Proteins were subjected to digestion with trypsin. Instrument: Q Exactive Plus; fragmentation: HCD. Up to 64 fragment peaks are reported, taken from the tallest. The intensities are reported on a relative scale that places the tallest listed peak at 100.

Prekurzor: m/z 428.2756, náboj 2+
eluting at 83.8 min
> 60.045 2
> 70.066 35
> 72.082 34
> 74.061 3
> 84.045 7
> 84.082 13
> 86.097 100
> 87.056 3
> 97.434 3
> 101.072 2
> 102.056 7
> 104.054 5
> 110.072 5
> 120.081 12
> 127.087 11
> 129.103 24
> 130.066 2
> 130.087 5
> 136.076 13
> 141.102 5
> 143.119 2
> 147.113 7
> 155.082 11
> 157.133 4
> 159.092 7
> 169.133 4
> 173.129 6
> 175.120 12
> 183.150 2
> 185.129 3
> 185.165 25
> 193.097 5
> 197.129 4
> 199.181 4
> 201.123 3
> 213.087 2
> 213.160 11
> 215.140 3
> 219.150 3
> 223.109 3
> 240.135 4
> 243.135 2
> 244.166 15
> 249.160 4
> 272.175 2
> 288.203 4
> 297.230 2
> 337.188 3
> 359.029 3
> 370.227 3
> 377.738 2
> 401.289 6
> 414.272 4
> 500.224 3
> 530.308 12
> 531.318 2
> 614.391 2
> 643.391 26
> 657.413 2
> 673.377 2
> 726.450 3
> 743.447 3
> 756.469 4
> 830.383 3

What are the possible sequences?
VLLNQLR - 95%

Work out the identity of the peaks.
72.082 = imm. V | 84.045 = imm. Q-NH3 | 86.097 = imm. L/I | 87.056 = imm. N | 101.072 = imm. Q | 175.120 = y1 | 185.165 = a2 | 213.160 = b2 | 288.203 = y2 | 370.227 = y6-NH3²⁺ | 530.308 = y4 | 643.391 = y5 | 756.469 = y6

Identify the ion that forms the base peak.
Ion: imm. L/I. m/z: 86.097. Corresponds to the immonium ion of leucine or isoleucine.

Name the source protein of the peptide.
Gamma-tubulin complex component 3 (Tubgcp3, P58854), residues 768 to 774; number of other genes with the same peptide: 1.

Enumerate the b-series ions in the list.
b2.

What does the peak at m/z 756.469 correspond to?
m/z 756.469 is labelled y6, which refers to the last 6 residues (LLNQLR), charge 1+.